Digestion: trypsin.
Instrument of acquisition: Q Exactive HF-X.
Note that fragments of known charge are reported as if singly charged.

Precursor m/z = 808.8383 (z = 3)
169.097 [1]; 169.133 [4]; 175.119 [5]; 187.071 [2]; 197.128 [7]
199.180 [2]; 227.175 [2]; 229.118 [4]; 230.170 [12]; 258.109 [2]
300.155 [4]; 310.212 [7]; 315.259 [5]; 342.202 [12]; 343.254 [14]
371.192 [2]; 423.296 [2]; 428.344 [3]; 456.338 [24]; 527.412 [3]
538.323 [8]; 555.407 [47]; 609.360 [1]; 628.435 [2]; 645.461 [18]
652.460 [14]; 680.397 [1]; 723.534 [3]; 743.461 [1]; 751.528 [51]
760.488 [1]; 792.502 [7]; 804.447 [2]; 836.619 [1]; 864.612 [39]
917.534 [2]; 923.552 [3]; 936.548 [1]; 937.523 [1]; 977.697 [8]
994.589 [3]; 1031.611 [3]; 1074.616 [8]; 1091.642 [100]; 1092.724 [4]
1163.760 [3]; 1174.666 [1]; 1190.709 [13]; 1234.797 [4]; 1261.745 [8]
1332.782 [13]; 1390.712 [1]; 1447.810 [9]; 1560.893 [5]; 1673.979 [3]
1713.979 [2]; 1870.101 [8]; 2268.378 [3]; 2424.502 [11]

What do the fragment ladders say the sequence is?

The precursor ion at m/z 808.8383 carries charge 3+, so its neutral mass is 2423.493 Da.

y series, C-terminal end first, starting from the mass of water plus a proton (19.018):
y1 175.119: +156.101 = R
y3 645.461: +470.342 = a gap that may be K(+229.16) + L/I (this step gives no order)
y4 760.488: +115.027 = D
y5 923.552: +163.064 = Y
y6 994.589: +71.037 = A
y7 1091.642: +97.053 = P
y8 1190.709: +99.067 = V
y9 1261.745: +71.036 = A
y10 1332.782: +71.037 = A
y11 1447.810: +115.028 = D
y12 1560.893: +113.083 = L/I
y13 1673.979: +113.086 = L/I
y15 1870.101: +196.122 = a gap that may be P + V (this step gives no order)
Step from the final y ion to the whole peptide (MH+): 554.40 = a gap, left open

b ladder from the N-terminus, baseline proton = 1.007:
b1 343.254: +342.247 = L/I with the terminal +229.16
b2 456.338: +113.084 = L/I
b3 555.407: +99.069 = V
b4 652.460: +97.053 = P
b5 751.528: +99.068 = V
b6 864.612: +113.084 = L/I
b7 977.697: +113.085 = L/I
b8 1092.724: +115.027 = D
b9 1163.760: +71.036 = A
b10 1234.797: +71.037 = A

From these steps alone: (+229.16)-LLVPVLLDAAVPAYD[470.342 Da]R. L stands for leucine or isoleucine, which have the same mass.

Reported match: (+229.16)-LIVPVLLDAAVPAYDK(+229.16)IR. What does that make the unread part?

470.342 Da is K(+229.16)I, whose residues add up to 470.342.
Its calculated mass is 2423.492 Da, and the precursor gives 2423.493.

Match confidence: 99%
Fragment ions: int. PA = 169.097; int. VP-CO = 169.133; y1 = 175.119; int. DA = 187.071; int. VP = 197.128; int. LL-CO = 199.180; int. LL = 227.175; int. LD = 229.118; tag ion = 230.170; int. DAA = 258.109; int. LDA = 300.155; int. IVP = 310.212; a1 = 315.259; int. LLD = 342.202; b1 = 343.254; int. LDAA = 371.192; int. PVLL = 423.296; a2 = 428.344; b2 = 456.338; a3 = 527.412; int. PVLLD = 538.323; b3 = 555.407; int. PVLLDA = 609.360; y3-NH3 = 628.435; y3 = 645.461; b4 = 652.460; a5 = 723.534; y4-NH3 = 743.461; b5 = 751.528; y4 = 760.488; int. PAYDK(+229.16) = 804.447; a6 = 836.619; b6 = 864.612; int. PAYDK(+229.16)I = 917.534; y5 = 923.552; b7 = 977.697; y6 = 994.589; y7-NH3 = 1074.616; y7 = 1091.642; b8 = 1092.724; b9 = 1163.760; y8 = 1190.709; b10 = 1234.797; y9 = 1261.745; y10 = 1332.782; y11 = 1447.810; y12 = 1560.893; y13 = 1673.979; y15 = 1870.101; prec = 2424.502